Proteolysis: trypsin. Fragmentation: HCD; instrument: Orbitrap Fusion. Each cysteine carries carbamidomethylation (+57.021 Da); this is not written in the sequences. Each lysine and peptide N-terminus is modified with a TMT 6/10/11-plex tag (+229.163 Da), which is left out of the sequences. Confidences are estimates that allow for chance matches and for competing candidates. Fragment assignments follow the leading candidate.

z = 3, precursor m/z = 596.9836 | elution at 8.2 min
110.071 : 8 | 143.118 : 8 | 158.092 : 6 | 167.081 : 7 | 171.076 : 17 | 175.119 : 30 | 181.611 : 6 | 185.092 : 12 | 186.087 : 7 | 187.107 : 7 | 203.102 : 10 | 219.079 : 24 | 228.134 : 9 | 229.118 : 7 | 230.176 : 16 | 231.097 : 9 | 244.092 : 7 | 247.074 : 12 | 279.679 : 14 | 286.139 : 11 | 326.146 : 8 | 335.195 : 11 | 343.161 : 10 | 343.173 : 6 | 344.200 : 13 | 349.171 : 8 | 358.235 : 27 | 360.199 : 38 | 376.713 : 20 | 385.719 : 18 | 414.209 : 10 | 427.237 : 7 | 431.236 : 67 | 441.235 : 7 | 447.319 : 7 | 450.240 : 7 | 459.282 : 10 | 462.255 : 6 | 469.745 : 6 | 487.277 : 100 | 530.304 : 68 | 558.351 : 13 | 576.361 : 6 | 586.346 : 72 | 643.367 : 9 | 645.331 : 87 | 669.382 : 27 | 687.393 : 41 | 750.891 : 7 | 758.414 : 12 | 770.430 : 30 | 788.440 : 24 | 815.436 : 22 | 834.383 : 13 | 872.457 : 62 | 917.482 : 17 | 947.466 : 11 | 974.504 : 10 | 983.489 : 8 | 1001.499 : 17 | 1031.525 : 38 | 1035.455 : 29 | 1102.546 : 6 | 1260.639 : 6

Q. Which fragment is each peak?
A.
- y1, 175.119
- y3, 360.199
- y4, 431.236
- y5, 530.304
- y6, 645.331
- y7, 758.414
- y8, 815.436
- y9, 872.457
- y10, 1001.499
- y11, 1102.546
- b4, 687.393
- b5, 788.440
- b6, 917.482
- b7, 974.504
- b8, 1031.525
- y1-NH3, 158.092
- y3-NH3, 343.173
- y4-NH3, 414.209
- y10-H2O, 983.489
- b4-H2O, 669.382
- b5-H2O, 770.430
- int TT-H2O, 185.092
- int GQ, 186.087
- int TT, 203.102
- int GGL, 228.134
- int EV, 229.118
- int TE, 231.097
- int EGG, 244.092
- int GLD, 286.139
- int GGLD, 343.161

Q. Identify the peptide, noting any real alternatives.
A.
1. QEVTTEGGLDVAGQR (prob. 99%)

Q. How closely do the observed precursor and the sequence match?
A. The theoretical m/z is 596.9812, which gives an error of +4.1 ppm.

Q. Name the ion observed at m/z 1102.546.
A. The peak at m/z 1102.546 belongs to y11, i.e. the last 11 residues (TEGGLDVAGQR), charge 1+.

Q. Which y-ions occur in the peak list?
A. y1, y3, y4, y5, y6, y7, y8, y9, y10 and y11.

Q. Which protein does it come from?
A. Pyridoxine 5'-phosphate synthase (pdxJ, P0A795), residues 99 to 113.